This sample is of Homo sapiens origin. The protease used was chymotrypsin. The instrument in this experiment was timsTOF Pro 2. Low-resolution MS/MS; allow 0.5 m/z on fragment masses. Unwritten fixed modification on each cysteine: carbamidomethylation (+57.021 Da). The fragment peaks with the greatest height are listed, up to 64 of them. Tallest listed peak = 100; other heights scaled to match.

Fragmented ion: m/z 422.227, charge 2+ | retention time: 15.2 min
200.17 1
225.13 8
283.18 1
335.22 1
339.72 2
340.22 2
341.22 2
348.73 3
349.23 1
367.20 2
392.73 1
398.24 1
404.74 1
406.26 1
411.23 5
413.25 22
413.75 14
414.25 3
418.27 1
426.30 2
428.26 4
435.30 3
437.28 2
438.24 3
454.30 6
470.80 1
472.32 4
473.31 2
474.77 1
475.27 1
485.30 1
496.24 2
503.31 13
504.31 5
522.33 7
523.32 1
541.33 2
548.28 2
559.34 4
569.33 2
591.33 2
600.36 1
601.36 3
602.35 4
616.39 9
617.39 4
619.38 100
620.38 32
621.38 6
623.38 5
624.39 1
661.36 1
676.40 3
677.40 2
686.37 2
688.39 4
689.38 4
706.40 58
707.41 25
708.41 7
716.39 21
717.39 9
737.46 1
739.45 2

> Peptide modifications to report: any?
No, nothing to report.

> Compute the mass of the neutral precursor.
842.439 Da, calculated as (m/z − 1.00728) × 2.

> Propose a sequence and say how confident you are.
HSPSRLF (99%)

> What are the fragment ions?
b2 225.13 | precursor-H2O^2 413.25 | y3 435.30 | y4 522.33 | y4 13C 523.32 | b5-NH3 548.28 | y5-H2O 601.36 | y5-NH3 602.35 | y5 619.38 | y5 13C 620.38 | y6-H2O 688.39 | y6-NH3 689.38 | y6 706.40 | y6 13C 707.41